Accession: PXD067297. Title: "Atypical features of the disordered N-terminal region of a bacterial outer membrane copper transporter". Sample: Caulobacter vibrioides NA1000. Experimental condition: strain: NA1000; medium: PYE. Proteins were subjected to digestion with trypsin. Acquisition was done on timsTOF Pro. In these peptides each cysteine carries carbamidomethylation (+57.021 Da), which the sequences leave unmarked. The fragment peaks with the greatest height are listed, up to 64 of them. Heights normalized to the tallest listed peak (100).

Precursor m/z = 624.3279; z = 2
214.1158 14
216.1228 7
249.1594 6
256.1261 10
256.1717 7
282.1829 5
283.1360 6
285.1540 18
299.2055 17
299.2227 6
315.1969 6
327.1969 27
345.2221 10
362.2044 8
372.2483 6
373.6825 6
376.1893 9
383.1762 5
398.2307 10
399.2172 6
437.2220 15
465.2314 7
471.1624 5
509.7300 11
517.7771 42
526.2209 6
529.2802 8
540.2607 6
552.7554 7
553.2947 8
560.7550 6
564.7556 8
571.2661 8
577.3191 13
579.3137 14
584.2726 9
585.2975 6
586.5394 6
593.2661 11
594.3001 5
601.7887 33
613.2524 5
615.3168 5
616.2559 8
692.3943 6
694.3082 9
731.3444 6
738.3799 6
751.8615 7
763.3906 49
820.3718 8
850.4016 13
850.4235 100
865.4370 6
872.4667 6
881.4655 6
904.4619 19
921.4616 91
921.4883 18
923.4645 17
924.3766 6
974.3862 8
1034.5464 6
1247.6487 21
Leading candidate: AAAIASWTMLGR (99%)
Modified residues: none
Formula: C55H90N16O15S
Monoisotopic mass: 1246.6492 Da
Precursor mass error: -6.4 ppm
Explained intensity: 43%
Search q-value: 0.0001
From protein: Fructose-1,6-bisphosphatase (glpX, A0A0H3C840)
Taxon: Caulobacter vibrioides
Cleavage: one end was not made by the enzyme
Peak identities: 345.22 [y3] | 577.32 [y5] | 763.39 [y6] | 850.42 [y7] | 921.46 [y8] | 1034.55 [y9] | 517.78 [y9^2+] | 553.29 [y10^2+] | 214.12 [b3] | 373.68 [y6-17^2+] | 1247.65 [parent]